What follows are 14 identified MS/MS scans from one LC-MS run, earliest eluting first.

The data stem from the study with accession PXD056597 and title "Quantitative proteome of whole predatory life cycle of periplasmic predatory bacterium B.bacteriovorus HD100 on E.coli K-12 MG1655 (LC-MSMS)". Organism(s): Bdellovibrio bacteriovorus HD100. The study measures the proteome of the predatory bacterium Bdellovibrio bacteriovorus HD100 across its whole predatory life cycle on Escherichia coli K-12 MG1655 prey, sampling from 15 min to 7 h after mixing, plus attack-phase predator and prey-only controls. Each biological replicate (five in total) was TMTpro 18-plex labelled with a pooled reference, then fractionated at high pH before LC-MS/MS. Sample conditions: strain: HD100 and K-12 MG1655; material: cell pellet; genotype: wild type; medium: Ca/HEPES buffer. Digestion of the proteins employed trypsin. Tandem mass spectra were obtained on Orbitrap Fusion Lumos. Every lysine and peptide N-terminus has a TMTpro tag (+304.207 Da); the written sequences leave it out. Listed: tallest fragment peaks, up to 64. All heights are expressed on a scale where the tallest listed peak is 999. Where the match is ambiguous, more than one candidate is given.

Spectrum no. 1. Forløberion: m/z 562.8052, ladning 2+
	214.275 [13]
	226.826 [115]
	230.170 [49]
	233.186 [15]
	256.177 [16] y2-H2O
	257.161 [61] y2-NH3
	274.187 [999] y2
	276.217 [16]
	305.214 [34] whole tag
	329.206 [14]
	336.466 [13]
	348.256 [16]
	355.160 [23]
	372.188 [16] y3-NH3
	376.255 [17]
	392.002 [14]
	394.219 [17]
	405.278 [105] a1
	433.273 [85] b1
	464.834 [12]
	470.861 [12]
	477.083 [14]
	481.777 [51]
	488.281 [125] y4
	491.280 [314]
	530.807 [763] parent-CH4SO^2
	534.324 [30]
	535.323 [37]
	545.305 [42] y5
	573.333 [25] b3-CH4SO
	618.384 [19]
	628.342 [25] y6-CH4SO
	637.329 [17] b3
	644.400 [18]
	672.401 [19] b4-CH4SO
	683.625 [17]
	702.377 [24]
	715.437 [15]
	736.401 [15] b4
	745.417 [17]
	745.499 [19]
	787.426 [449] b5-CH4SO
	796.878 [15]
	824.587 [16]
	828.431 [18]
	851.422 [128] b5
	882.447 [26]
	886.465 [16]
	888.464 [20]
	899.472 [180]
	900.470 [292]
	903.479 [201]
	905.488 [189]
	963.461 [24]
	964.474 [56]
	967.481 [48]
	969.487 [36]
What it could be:
1) QM[Oxidation]GVDVR	high
Precursor mass error: -1.9 ppm; Matched intensity: 59%; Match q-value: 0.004; Organism: Bdellovibrio bacteriovorus

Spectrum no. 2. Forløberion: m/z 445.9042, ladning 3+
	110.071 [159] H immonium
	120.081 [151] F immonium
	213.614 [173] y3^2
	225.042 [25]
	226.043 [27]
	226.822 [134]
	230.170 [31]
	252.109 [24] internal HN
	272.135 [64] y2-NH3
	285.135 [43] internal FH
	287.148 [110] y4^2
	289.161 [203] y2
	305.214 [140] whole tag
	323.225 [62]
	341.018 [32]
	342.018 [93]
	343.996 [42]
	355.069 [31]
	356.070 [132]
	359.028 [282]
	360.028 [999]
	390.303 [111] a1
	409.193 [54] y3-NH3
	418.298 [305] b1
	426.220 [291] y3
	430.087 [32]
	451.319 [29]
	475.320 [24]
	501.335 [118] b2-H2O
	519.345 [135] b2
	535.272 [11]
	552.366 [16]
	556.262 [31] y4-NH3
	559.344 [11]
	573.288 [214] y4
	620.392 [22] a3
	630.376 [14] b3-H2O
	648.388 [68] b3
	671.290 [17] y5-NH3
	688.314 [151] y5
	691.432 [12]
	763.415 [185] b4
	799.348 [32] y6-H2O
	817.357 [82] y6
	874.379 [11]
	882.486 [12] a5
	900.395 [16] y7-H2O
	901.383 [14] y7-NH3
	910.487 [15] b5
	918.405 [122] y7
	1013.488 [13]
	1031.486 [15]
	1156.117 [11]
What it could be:
1) LTEDFHNR	high
Precursor mass error: +0.3 ppm; Matched intensity: 60%; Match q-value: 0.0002; Organism: Bdellovibrio bacteriovorus

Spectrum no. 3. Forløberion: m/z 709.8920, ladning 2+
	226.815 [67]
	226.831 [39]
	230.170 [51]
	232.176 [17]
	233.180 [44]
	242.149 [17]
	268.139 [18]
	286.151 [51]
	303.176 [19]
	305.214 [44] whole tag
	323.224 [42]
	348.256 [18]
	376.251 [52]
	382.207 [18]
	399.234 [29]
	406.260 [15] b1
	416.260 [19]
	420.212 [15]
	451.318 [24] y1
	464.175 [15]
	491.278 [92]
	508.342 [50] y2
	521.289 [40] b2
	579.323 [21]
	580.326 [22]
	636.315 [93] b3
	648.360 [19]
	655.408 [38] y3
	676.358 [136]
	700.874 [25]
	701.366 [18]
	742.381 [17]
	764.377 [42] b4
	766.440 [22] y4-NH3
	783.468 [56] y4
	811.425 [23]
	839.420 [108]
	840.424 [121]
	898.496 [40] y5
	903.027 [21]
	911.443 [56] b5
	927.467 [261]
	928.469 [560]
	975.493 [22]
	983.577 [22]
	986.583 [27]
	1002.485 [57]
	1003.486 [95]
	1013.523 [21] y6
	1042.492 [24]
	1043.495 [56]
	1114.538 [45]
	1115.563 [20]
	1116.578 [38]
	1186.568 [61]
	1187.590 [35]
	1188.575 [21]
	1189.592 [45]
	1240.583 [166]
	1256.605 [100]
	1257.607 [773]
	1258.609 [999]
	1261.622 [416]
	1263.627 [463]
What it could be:
1) TDDQFGK	fairly high
Precursor mass error: -0.3 ppm; Matched intensity: 9%; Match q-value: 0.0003; Organism: Bdellovibrio bacteriovorus
Likely also present: ADGQYYLQR/2 at m/z 709.37, with y2 303.176, y3 416.260, b2 491.278, y4 579.323, b4 676.358, b5 839.420, y7 927.467, b6 1002.485, y8 1042.492, b7 1115.563

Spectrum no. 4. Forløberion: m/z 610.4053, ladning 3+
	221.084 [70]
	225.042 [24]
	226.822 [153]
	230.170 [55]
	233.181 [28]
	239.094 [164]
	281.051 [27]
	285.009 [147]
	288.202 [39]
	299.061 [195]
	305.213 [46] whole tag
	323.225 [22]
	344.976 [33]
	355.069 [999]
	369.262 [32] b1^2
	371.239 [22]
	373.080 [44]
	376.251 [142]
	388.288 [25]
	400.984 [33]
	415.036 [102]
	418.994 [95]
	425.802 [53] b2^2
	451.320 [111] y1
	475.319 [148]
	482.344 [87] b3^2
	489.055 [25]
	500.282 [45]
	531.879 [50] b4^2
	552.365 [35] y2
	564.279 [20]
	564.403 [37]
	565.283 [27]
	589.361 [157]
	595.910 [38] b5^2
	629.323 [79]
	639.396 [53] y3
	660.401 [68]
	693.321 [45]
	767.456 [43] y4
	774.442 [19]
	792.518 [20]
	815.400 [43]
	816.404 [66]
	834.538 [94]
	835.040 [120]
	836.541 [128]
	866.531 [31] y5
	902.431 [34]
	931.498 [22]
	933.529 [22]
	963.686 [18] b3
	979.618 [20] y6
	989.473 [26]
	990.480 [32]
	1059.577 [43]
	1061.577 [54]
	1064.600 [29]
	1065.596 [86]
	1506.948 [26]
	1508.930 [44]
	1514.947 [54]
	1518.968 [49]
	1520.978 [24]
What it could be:
1) KLLVQSTK	fairly high
Precursor mass error: -1.5 ppm; Matched intensity: 13%; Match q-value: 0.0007; Organism: Bdellovibrio bacteriovorus

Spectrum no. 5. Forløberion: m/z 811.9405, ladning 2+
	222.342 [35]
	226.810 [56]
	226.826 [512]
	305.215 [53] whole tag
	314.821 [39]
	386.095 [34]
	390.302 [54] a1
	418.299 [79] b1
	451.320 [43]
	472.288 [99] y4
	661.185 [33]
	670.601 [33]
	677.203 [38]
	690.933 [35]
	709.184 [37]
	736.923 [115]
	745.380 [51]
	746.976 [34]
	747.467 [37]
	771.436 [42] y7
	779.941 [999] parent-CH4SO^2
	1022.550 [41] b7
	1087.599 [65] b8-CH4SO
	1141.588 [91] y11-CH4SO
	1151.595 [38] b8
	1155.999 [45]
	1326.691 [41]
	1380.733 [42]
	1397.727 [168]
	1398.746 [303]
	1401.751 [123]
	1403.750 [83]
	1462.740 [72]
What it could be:
1) LSAM[Oxidation]EAVEIPSR	fairly high
Precursor mass error: -0.3 ppm; Matched intensity: 44%; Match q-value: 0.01; Organism: Bdellovibrio bacteriovorus

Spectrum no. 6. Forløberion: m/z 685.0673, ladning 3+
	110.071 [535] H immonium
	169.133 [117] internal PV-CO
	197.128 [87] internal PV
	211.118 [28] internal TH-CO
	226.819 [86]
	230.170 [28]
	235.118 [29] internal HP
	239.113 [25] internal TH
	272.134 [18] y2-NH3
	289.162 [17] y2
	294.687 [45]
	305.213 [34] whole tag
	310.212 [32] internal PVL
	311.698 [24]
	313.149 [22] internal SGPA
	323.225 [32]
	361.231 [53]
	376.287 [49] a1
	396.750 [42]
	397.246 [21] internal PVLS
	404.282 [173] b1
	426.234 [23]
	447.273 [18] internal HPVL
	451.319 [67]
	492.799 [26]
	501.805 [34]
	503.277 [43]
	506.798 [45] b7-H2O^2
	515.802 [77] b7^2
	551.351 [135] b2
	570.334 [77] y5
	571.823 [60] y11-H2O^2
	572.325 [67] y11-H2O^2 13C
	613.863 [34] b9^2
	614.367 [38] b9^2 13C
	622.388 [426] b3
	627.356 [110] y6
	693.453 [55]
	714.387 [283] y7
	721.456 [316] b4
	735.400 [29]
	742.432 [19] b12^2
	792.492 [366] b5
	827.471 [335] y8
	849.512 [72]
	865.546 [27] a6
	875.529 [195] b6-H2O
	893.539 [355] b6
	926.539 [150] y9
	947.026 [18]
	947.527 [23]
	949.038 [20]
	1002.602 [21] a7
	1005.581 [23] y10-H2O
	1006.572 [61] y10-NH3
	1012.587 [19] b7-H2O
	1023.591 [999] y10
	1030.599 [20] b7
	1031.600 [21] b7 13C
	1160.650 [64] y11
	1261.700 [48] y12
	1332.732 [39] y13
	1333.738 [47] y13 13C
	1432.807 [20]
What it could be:
1) VFAVATHPVLSGPAINR	high
Precursor mass error: -0.2 ppm; Matched intensity: 88%; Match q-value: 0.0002; Organism: Bdellovibrio bacteriovorus

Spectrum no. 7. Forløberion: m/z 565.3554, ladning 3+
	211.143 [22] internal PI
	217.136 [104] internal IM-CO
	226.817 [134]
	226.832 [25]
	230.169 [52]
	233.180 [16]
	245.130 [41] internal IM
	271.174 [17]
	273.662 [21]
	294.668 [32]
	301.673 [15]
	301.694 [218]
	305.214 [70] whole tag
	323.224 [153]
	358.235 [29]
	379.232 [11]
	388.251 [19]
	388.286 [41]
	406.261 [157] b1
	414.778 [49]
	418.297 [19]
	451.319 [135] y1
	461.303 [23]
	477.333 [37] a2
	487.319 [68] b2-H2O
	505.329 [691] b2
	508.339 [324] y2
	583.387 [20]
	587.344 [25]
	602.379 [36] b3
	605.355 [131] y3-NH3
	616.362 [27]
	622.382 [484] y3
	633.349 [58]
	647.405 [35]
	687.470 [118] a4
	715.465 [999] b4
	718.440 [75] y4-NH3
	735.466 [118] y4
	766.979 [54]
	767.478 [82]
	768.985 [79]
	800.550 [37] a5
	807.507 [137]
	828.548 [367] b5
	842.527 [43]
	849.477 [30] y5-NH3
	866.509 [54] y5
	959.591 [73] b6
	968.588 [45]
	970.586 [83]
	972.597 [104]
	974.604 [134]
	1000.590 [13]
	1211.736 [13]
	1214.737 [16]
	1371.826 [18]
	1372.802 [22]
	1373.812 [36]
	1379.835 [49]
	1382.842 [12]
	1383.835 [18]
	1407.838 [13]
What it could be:
1) TVPIIMINGK	high
Precursor mass error: -0.8 ppm; Matched intensity: 67%; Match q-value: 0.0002; Organism: Bdellovibrio bacteriovorus

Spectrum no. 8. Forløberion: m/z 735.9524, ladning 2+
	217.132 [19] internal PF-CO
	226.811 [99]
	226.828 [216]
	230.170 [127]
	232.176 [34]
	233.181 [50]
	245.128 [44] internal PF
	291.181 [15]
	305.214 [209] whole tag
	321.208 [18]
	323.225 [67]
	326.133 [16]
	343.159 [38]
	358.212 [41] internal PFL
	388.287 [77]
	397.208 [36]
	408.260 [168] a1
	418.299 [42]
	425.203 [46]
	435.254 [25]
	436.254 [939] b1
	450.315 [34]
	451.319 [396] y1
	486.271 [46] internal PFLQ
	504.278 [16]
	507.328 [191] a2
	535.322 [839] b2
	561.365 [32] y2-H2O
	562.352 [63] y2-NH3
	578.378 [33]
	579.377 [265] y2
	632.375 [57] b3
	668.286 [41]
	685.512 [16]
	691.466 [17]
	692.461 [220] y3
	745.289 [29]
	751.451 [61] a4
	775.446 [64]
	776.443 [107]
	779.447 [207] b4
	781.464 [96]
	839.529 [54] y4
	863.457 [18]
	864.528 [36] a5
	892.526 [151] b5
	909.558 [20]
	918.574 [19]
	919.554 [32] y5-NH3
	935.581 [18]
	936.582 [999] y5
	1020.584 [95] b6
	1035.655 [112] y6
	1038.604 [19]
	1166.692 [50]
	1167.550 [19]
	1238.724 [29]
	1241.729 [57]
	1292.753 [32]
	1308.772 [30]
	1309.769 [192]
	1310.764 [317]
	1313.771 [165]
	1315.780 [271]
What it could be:
1) MVPFLQK	high
Precursor mass error: -1.6 ppm; Matched intensity: 67%; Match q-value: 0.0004; Organism: Bdellovibrio bacteriovorus

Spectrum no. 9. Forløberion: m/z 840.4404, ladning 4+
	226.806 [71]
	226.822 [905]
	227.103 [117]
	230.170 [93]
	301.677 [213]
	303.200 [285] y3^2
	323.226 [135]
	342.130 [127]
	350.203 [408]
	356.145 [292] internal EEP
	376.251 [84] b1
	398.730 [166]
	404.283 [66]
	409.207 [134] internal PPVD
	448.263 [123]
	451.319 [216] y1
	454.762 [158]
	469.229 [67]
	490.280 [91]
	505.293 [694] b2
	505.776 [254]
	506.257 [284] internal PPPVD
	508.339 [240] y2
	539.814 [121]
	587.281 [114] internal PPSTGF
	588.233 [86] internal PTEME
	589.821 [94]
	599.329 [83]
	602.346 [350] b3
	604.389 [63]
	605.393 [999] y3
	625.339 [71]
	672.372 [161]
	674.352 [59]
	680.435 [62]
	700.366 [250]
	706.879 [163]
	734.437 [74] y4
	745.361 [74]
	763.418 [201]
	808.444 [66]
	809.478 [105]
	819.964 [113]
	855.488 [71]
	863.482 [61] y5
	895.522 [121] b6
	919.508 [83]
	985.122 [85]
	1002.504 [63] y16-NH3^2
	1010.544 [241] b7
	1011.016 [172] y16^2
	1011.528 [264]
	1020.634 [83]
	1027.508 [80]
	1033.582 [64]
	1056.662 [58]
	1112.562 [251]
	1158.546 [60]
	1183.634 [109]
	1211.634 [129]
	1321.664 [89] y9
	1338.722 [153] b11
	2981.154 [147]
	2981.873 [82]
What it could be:
1) AEPPPVDVSAAPPSTGFLPTEMEEPGK	fairly high
Precursor mass error: +0.8 ppm; Matched intensity: 43%; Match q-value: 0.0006; Organism: Bdellovibrio bacteriovorus

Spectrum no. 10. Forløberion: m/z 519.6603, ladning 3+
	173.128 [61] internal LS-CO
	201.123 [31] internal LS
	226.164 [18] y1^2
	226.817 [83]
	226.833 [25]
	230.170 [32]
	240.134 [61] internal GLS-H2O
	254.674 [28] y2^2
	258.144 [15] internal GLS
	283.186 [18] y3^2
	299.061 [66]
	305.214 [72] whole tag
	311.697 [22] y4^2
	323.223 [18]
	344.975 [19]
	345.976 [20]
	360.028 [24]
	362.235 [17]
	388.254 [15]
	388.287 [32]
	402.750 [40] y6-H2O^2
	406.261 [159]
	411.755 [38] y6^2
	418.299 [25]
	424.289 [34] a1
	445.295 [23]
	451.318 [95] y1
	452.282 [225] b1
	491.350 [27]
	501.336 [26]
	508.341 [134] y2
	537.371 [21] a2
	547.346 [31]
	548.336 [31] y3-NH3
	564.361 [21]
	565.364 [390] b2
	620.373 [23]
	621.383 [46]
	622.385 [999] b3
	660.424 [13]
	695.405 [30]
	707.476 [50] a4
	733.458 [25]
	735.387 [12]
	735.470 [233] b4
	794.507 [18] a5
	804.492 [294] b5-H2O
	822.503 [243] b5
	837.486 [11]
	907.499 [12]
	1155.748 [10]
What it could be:
1) FIGLSLGGGK	high
Precursor mass error: +0.5 ppm; Matched intensity: 79%; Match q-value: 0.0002; Organism: Bdellovibrio bacteriovorus

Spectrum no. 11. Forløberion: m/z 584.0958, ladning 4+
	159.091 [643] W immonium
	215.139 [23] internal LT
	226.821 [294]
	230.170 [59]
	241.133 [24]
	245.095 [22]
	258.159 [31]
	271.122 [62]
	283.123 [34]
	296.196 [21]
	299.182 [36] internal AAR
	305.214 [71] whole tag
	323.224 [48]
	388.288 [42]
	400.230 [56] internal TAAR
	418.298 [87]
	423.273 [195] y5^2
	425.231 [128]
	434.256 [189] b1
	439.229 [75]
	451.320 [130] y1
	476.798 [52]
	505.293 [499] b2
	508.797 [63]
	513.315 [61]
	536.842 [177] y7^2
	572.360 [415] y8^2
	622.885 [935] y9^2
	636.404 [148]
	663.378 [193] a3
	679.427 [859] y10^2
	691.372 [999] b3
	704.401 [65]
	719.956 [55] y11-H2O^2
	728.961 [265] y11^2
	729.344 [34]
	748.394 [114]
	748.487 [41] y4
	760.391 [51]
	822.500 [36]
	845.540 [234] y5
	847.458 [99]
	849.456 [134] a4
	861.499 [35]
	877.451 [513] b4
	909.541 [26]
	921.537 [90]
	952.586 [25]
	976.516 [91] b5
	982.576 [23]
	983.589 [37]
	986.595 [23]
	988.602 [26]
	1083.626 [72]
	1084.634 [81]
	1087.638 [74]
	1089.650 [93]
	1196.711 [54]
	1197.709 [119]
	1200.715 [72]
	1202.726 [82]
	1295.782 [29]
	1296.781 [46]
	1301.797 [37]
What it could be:
1) EAWWVLTAARPPISK	high
Precursor mass error: -0.5 ppm; Matched intensity: 71%; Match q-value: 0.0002; Organism: Bdellovibrio bacteriovorus

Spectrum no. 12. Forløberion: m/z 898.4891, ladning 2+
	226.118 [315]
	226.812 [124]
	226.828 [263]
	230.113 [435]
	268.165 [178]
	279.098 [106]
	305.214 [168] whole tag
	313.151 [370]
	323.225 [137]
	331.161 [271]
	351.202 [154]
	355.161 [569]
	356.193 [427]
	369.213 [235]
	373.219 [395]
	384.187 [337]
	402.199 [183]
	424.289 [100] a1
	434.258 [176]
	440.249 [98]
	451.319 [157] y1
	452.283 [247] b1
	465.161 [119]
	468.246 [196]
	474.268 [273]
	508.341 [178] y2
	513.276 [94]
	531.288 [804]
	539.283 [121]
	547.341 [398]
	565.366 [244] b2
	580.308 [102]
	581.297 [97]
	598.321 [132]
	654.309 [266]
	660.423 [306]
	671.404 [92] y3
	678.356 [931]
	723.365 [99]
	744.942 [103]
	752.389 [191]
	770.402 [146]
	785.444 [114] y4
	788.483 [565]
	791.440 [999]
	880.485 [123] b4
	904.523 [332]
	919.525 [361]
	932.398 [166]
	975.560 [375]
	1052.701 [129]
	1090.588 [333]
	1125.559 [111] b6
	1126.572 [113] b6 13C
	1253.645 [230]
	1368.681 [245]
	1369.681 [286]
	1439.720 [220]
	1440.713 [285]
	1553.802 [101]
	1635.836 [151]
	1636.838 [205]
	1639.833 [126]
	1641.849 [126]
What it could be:
1) FLWEMNYGK	fairly high
Precursor mass error: +0.7 ppm; Matched intensity: 10%; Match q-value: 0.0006; Organism: Bdellovibrio bacteriovorus

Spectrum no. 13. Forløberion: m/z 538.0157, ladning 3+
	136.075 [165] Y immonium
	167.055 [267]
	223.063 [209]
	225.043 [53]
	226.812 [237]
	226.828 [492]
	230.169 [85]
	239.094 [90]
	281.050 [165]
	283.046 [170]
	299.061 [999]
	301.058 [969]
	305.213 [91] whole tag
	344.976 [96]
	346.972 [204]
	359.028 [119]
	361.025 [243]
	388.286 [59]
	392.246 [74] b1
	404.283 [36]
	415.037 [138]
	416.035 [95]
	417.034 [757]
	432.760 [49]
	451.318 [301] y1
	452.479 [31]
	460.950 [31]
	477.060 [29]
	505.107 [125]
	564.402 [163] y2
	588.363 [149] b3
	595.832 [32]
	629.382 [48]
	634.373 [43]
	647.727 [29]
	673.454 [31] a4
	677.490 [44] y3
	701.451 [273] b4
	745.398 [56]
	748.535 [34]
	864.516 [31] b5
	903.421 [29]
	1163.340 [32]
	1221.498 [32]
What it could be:
1) SPVLYALLK	high
Precursor mass error: -0.2 ppm; Matched intensity: 18%; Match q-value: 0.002; Organism: Bdellovibrio bacteriovorus

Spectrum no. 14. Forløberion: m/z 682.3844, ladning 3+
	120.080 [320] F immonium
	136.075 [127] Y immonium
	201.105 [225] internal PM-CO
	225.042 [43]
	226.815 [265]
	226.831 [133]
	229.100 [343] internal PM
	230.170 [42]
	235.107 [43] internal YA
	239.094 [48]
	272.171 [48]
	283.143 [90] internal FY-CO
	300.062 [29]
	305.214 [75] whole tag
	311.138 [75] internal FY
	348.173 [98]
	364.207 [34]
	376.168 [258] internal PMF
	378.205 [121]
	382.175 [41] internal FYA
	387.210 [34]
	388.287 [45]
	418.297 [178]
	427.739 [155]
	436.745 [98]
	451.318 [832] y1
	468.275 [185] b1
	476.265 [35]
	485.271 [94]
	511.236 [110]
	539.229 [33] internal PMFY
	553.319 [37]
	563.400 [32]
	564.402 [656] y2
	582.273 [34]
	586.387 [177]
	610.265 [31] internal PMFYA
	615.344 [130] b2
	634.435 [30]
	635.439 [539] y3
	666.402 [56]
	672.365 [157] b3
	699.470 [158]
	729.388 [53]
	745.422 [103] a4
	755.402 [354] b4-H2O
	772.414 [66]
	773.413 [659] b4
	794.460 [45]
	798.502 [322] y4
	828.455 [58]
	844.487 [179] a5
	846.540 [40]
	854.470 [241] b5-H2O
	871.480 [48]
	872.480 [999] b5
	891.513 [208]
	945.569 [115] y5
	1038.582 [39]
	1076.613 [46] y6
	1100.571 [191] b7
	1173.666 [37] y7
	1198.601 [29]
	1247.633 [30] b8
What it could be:
1) YFGTVPMFYALK	high
Precursor mass error: -1.9 ppm; Matched intensity: 73%; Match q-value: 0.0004; Organism: Bdellovibrio bacteriovorus